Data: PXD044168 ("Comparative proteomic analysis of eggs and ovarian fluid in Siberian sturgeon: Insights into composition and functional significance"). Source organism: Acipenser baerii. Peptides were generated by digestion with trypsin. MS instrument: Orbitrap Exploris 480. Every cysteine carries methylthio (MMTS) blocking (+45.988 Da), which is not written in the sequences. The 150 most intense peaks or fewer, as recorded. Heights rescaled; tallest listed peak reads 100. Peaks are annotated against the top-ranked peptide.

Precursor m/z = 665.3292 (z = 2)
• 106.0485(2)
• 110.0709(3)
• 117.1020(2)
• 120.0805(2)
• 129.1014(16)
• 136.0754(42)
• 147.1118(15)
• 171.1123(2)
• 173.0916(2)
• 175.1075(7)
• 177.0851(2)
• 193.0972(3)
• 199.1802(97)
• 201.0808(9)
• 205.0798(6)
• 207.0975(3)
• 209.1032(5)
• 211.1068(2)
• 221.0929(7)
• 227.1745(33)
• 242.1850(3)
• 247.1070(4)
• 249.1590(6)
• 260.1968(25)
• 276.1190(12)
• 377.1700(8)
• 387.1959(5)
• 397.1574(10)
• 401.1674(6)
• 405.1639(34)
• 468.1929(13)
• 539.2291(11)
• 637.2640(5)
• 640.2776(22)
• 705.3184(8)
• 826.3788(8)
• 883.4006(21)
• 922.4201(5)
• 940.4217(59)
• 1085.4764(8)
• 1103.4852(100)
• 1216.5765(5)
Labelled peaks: [(147.1118, "y1"), (397.1574, "y3"), (468.1929, "y4"), (539.2291, "y5"), (640.2776, "y6"), (826.3788, "y8"), (883.4006, "y9"), (940.4217, "y10"), (1103.4852, "y11"), (1216.5765, "y12"), (227.1745, "b2"), (129.1014, "y1-H2O"), (922.4201, "y10-H2O"), (1085.4764, "y11-H2O"), (199.1802, "a2"), (173.0916, "internal-TA"), (193.0972, "internal-YG-CO"), (221.0929, "internal-YG"), (136.0754, "imm Y")]
Sequence: IIYGGSVTAATCK
Confidence: high
Molecular formula: C57H96N14O18S2
Theoretical neutral mass: 1328.6468 Da
Backbone bonds with an ion: 10 of 12
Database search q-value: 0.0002
Precursor neutral mass: 1328.644 Da
Residues whose order the peaks leave open: S6-V7, T11-C12